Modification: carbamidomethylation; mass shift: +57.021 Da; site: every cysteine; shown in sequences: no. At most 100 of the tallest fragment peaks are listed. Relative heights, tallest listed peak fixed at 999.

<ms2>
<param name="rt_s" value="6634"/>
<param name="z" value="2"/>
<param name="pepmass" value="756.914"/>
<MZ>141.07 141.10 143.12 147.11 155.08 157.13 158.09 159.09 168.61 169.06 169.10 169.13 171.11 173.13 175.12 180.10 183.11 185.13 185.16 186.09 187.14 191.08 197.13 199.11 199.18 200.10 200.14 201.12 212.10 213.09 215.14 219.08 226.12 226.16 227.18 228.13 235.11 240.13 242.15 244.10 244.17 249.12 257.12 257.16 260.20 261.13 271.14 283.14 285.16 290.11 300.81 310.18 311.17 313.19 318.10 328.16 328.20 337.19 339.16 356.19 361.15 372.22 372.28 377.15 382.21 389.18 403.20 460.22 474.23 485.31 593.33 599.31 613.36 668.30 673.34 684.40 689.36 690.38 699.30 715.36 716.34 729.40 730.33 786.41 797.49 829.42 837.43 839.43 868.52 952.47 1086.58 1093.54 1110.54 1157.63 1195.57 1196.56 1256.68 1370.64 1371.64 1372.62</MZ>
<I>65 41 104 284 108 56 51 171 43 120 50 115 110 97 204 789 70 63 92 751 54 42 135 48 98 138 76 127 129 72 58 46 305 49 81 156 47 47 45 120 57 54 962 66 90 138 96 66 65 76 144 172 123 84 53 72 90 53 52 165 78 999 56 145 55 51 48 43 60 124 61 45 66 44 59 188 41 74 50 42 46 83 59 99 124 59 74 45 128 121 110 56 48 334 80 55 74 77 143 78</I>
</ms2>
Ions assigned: y3 372.22; b3 257.12; b2 186.09; y10 1157.63; y1 147.11; y6 684.40; imm. W 159.09; b4 356.19; y8 868.52; y4 485.31; y7 797.49; b2-NH3 169.06; y9 1086.58; a4 328.20; LAQ internal 313.19; AW[Dioxidation]A internal 361.15; y5 613.36; NAV internal 285.16; AW[Dioxidation]AL internal 474.23; b8 829.42; b4-NH3 339.16; VAW[Dioxidation] internal 389.18; a2 158.09; b7-NH3 699.30; W[Dioxidation]AL internal 403.20; b7 716.34; AVA internal 242.15; AVAW[Dioxidation] internal 460.22
Putative IDs:
  ANAVAW[Dioxidation]ALAQIPQK (90%)
Mods: dioxidation on W6 | Molecular formula: C68H109N19O20 | Calculated mass: 1511.8096 Da | Matched intensity: 44% | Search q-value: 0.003 | Protein match: UDP-glucuronosyltransferase (rCG_56957, A6JCQ0) | Residues: 322-335 | Taxon: Rattus norvegicus | Precursor neutral mass: 1511.813 Da | Order not fixed by the main ion series: A1-N2, P12-Q13

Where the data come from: Organism(s): Rattus norvegicus. Experimental condition: strain: Sprague-Dawley; material: liver; treatment: disulfiram; dose: 100 mg/kg body weight; medium: standard diet; time: 12 weeks. Proteins were proteolysed with trypsin. Instrument: Q Exactive; fragmentation: HCD.